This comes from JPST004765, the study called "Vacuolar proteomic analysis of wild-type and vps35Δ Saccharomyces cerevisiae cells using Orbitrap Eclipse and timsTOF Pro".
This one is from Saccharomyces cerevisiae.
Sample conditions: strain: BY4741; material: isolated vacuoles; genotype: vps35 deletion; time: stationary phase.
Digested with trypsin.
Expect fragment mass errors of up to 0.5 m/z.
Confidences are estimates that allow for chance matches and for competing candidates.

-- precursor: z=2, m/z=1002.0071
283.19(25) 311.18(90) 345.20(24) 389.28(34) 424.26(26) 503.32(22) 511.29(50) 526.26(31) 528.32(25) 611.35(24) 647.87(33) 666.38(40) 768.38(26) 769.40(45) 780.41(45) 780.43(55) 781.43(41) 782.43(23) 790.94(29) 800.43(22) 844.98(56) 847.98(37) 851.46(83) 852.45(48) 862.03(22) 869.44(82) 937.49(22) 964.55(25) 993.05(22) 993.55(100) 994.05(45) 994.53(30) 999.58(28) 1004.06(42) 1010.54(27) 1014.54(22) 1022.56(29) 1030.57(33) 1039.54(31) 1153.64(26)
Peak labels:
- a2, 283.19
- b2, 311.18
- y3, 389.28
- b3, 424.26
- y4, 503.32
- b4, 511.29
- a5, 611.35
- y5, 666.38
- b6, 768.38
- y6, 780.43
- y7, 851.46
- y7 M+1, 852.45
- b7, 869.44
- y8, 964.55
- p-H2O^2, 993.05
- b9-NH3, 1022.56
- b9, 1039.54
Proposed sequence: FYISQETGLIANYNELK
Estimated confidence: 0.99
Intensity explained: 47%
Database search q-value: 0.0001
From protein: Low-affinity phosphate transporter PHO91 (PHO91, P27514)
Location: 87-103
Species: Saccharomyces cerevisiae
Observed mass: 2002.000 Da